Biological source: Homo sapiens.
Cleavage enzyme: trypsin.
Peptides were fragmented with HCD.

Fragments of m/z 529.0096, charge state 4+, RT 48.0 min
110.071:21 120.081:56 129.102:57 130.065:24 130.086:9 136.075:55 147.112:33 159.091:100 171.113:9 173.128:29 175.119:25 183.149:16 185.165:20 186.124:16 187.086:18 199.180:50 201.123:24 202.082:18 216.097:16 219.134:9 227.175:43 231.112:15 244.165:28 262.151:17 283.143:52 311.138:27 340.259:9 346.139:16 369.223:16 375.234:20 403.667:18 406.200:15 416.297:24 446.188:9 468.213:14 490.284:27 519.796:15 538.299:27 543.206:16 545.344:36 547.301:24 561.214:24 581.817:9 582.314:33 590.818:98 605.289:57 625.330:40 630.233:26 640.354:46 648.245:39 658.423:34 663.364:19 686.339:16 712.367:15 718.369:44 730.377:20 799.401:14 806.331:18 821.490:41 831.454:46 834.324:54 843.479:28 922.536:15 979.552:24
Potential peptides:
- KSDDDSWVSNGTYLELRK - 0.99
Formula: C91H141N25O33 | Explained intensity: 47% | Protein: Oxysterol-binding protein-related protein 3 (OSBPL3, Q9H4L5) | Position in protein: 857-874 | Taxon: Homo sapiens
Assignments:
147.11: y1
416.30: y3
545.34: y4
658.42: y5
821.49: y6
922.54: y7
979.55: y8
490.28: y8++
547.30: y9++
590.82: y10++
640.35: y11++
446.19: b4
561.21: b5
648.25: b6
834.32: b7
129.10: y1-H2O
130.09: y1-NH3
538.30: y9-H2O++
581.82: y10-H2O++
543.21: b5-H2O
630.23: b6-H2O
806.33: a7
202.08: SN internal
136.08: imm. Y
159.09: imm. W